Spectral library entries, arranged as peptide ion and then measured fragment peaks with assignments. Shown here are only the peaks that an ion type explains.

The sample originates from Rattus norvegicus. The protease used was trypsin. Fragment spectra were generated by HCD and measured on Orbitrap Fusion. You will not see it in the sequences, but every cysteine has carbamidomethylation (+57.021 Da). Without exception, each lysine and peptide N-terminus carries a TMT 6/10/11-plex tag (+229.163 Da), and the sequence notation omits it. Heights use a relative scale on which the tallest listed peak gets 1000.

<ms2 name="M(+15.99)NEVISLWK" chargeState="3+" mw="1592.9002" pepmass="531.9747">
<mz_values>159.092 173.128 183.113 201.123 230.170 273.168 376.276 377.207 427.251 491.249 556.294 562.355 592.297 620.292 655.361 675.437 691.366 719.360 762.472 768.446 832.444 855.478 875.555 901.465 919.476</mz_values>
<intensity_values>264 160 45 52 528 171 939 91 90 304 435 1000 81 842 330 150 87 527 313 103 68 83 69 145 74</intensity_values>
<annotation>"imm(W)" "int. IS-CO" "int. IS-H2O" "int. IS" "intact tag" "y2-NH3^2" "y1" "b1" "b2-CH4SO" "b2" "b3-CH4SO" "y2" "a3" "b3" "b4-CH4SO" "y3" "a4" "b4" "y4" "b5-CH4SO" "b5" "b6-CH4SO" "y5" "b6-H2O" "b6"</annotation>
</ms2>
Match confidence: almost certain, 99%